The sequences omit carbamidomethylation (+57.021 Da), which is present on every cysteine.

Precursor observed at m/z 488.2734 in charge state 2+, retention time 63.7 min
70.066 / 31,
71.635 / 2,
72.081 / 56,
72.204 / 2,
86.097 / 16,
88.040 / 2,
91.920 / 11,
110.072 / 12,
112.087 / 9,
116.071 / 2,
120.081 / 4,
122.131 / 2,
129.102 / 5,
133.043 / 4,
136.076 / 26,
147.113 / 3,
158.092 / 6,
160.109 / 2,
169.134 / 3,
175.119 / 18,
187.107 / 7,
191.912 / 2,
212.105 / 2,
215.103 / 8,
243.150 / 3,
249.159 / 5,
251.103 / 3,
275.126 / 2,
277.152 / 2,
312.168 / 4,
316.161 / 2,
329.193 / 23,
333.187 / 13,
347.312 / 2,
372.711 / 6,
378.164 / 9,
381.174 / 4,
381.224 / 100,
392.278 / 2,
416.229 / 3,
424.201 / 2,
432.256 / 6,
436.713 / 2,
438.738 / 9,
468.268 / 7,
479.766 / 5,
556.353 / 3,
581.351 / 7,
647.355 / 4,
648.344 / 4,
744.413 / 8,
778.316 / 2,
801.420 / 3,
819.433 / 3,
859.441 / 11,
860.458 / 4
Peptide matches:
1) VDYLRPGR, 99%
Modifications: none
Chemical formula: C43H70N14O12
Mass error: +2.5 ppm
Cleavages seen: 7 of 7
Fragment matches:
70.066 / 31 [immonium P],
71.635 / 2 [unassigned],
72.081 / 56 [immonium V],
72.204 / 2 [unassigned],
86.097 / 16 [immonium L/I],
88.040 / 2 [immonium D],
91.920 / 11 [unassigned],
110.072 / 12 [unassigned],
112.087 / 9 [immonium R-NH3],
116.071 / 2 [unassigned],
120.081 / 4 [unassigned],
122.131 / 2 [unassigned],
129.102 / 5 [unassigned],
133.043 / 4 [unassigned],
136.076 / 26 [immonium Y],
147.113 / 3 [unassigned],
158.092 / 6 [y1-NH3],
160.109 / 2 [unassigned],
169.134 / 3 [unassigned],
175.119 / 18 [y1],
187.107 / 7 [a2],
191.912 / 2 [unassigned],
212.105 / 2 [unassigned],
215.103 / 8 [b2],
243.150 / 3 [y4++],
249.159 / 5 [unassigned],
251.103 / 3 [unassigned],
275.126 / 2 [unassigned],
277.152 / 2 [unassigned],
312.168 / 4 [y3-NH3],
316.161 / 2 [unassigned],
329.193 / 23 [y3],
333.187 / 13 [unassigned],
347.312 / 2 [unassigned],
372.711 / 6 [b6++],
378.164 / 9 [b3],
381.174 / 4 [unassigned],
381.224 / 100 [y6++],
392.278 / 2 [unassigned],
416.229 / 3 [unassigned],
424.201 / 2 [unassigned],
432.256 / 6 [unassigned],
436.713 / 2 [unassigned],
438.738 / 9 [y7++],
468.268 / 7 [y4-NH3],
479.766 / 5 [precursor-NH3++],
556.353 / 3 [unassigned],
581.351 / 7 [y5-NH3],
647.355 / 4 [b5],
648.344 / 4 [unassigned],
744.413 / 8 [b6],
778.316 / 2 [unassigned],
801.420 / 3 [b7],
819.433 / 3 [unassigned],
859.441 / 11 [y7-NH3],
860.458 / 4 [unassigned]

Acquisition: Protein cleavage by trypsin. Instrument used: Q Exactive. Fragmentation used: HCD.